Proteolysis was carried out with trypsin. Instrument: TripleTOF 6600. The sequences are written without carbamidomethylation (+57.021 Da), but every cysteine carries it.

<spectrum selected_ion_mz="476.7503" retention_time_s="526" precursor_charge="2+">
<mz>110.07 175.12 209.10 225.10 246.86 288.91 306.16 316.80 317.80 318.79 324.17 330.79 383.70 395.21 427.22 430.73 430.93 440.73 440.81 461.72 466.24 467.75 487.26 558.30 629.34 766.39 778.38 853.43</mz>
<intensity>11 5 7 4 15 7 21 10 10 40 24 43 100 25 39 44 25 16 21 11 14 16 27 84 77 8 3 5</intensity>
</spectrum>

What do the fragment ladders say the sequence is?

The precursor appears at m/z 476.7503 with charge 2+; its neutral mass is 951.486 Da.

Series: y; read from: C-terminus; start: water plus a proton (19.018):
y1 175.12: +156.10 = R
y 487.26: +312.14 = residues left unassigned
y 558.30: +71.04 = A
y 629.34: +71.04 = A
y 766.39: +137.05 = H
y 853.43: +87.04 = S
Going from the last y ion to the whole peptide (MH+): 99.06 = V

Here is the b series, read from the N-terminus and starting from a proton (1.007):
b 324.17: +323.16 = residues left unassigned
b 395.21: +71.04 = A
b 466.24: +71.03 = A
b 778.38: +312.14 = residues left unassigned
From the final b ion to the full peptide (MH+, water subtracted): 156.10 = R

These steps get as far as VSHAA[312.14 Da]R, leaving the gaps open.

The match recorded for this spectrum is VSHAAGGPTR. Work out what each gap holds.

The gap of 312.14 is GGPT, calculated 312.143.
The whole peptide comes to 951.489 Da, against 951.486 measured.

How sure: 0.99
Interpreted peaks: 383.70 = y8++, 558.30 = y6, 629.34 = y7, 427.22 = y9++, 487.26 = y5, 395.21 = b4, 324.17 = b3, 306.16 = b3-H2O, 467.75 = precursor-H2O++, 466.24 = b5, 110.07 = imm. H, 766.39 = y8, 209.10 = internal-HA, 175.12 = y1, 853.43 = y9, 225.10 = internal-SH, 778.38 = b9